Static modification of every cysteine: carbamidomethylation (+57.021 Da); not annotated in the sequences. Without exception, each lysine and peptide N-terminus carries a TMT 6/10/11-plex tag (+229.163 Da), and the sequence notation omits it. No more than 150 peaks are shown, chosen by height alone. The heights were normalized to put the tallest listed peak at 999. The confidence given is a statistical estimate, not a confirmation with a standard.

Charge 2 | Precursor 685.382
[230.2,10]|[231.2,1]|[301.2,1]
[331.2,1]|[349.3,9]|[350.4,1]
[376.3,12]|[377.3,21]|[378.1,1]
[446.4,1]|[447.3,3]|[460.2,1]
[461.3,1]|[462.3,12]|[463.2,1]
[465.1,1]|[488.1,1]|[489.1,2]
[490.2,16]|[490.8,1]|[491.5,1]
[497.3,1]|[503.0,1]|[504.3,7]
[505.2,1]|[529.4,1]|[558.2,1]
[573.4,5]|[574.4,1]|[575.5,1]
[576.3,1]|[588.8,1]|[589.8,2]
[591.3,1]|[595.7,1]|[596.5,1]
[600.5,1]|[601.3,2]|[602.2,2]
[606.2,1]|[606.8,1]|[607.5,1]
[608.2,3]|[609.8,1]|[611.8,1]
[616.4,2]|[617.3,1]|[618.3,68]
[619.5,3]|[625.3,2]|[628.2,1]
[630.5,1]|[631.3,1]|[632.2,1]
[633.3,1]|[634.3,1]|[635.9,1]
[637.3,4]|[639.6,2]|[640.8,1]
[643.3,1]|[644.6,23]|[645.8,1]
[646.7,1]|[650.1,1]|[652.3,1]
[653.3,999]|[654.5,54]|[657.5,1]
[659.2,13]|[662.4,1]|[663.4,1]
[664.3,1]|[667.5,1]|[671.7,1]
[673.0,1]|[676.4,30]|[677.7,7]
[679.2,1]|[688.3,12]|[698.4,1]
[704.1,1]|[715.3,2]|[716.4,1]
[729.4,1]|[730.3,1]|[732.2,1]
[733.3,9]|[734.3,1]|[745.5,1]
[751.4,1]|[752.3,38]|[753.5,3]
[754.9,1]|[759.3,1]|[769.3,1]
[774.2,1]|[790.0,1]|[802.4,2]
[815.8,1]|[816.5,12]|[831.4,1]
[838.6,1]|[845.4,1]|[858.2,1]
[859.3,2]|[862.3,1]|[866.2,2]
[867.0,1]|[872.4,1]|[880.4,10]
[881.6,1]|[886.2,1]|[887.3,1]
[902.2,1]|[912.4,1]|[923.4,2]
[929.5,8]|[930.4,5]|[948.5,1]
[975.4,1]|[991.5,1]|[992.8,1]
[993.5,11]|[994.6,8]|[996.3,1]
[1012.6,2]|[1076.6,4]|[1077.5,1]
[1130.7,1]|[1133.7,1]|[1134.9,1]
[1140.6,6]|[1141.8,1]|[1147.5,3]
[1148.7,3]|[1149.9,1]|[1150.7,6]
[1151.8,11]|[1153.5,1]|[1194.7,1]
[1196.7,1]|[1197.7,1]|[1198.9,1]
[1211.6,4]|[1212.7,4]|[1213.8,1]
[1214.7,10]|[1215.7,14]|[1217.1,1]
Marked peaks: 377.3 b1, 618.3 y4, 619.5 y4 iso1, 676.4 prec-H2O^2, 752.3 b4
Rank 1: FIM(+15.99)DNGAK - 90%
Mods: oxidation on M3
Molecular formula: C55[13C]8H102N12[15N]2O17S
Matched intensity: 10%
Bond coverage: 2 of 7

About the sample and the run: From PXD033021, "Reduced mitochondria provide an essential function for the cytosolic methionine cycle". The sample was prepared from Paratrimastix pyriformis. Recorded for this sample: material: cells; tmt channels: differential centrifugation subcellular fractions (LOPIT). Cleavage enzyme: trypsin. Mass spectrometer Orbitrap Fusion, fragmentation CID. Fragments were measured at unit resolution, so match them within 0.5 m/z.